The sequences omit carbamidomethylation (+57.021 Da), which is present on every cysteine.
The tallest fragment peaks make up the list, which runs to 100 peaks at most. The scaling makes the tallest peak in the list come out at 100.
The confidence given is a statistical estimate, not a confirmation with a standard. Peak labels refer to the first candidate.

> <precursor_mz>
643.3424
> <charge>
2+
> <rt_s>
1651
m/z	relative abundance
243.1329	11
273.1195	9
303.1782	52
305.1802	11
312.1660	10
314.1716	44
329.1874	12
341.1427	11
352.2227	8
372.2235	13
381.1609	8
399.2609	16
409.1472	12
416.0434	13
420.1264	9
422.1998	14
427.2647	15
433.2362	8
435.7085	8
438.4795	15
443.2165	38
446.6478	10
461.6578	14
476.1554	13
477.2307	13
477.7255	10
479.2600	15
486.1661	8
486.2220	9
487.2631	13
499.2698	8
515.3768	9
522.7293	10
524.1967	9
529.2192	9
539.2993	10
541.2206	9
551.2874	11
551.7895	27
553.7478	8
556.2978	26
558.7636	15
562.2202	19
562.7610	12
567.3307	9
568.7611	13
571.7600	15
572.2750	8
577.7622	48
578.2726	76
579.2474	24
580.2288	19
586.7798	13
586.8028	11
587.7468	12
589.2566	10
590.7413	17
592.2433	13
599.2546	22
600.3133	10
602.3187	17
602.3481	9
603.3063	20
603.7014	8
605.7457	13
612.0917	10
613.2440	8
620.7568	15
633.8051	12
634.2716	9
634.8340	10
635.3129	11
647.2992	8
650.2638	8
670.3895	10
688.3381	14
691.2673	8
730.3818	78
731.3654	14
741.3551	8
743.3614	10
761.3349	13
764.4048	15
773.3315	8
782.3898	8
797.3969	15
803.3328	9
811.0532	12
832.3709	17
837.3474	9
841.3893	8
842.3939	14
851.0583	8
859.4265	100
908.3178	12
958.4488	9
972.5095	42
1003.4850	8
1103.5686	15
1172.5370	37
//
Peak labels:
mz,ion
303.1782,y(3)
602.3187,y(6)
730.3818,y(7)
859.4265,y(8)
972.5095,y(9)
551.2874,y(10)++
586.8028,y(11)++
314.1716,b(3)
556.2978,b(5)
842.3939,y(8)-NH3
634.8340,precursor-NH3++
443.2165,int. AELE
486.2220,int. LEQD
Candidate sequences:
1. LAELEQDAIGAR: 0.99
Elemental formula: C54H92N16O20; Error: +2.2 ppm; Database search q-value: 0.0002; From protein: Chromosome partition protein Smc (smc, Q57EM4); Protein positions: 637-648; Species: Brucella abortus

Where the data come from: The sample analysed here came from Brucella abortus. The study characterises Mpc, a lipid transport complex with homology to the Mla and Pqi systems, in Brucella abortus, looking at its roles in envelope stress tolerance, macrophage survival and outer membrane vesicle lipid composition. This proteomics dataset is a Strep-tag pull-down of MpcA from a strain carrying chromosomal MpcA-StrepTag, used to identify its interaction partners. Conditions of this sample: material: cell lysate; extract: Strep-tag affinity pull-down of MpcA (MagStrep XT beads). Peptides were produced with trypsin as the protease. MS instrument: timsTOF Pro.